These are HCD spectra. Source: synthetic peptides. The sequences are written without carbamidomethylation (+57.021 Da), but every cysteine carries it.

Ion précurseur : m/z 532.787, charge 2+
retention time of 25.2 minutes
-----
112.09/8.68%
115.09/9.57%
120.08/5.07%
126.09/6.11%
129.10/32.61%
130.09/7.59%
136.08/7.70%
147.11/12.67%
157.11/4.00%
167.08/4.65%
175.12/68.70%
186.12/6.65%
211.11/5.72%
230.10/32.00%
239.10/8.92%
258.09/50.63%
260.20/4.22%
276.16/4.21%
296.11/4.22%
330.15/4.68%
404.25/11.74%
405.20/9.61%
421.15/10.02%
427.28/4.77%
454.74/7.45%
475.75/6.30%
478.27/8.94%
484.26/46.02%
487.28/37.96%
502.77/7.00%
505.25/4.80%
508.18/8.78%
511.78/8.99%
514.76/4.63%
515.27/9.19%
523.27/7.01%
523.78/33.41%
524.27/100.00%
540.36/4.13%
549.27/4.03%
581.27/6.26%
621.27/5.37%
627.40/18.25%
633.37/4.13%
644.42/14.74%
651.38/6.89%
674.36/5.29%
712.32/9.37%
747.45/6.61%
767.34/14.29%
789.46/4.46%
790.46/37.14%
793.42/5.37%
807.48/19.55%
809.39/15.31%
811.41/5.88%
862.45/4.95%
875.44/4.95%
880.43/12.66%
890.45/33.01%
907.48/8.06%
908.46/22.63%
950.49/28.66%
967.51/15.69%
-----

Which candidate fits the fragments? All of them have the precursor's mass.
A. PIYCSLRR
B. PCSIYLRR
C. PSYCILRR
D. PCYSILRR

D: PCYSILRR.

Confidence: almost certain
Peak annotations:
112.09 imm(R-NH3)
136.08 imm(Y)
157.11 y1-H2O
175.12 y1
230.10 a2
258.09 b2
404.25 y6^2+
421.15 b3
427.28 y3-NH3
475.75 y7-NH3^2+
484.26 y7^2+
508.18 b4
523.78 precursor-H2O^2+
524.27 precursor-NH3^2+
540.36 y4-NH3
621.27 b5
627.40 y5-NH3
644.42 y5
790.46 y6-NH3
807.48 y6
890.45 b7
950.49 y7-NH3
967.51 y7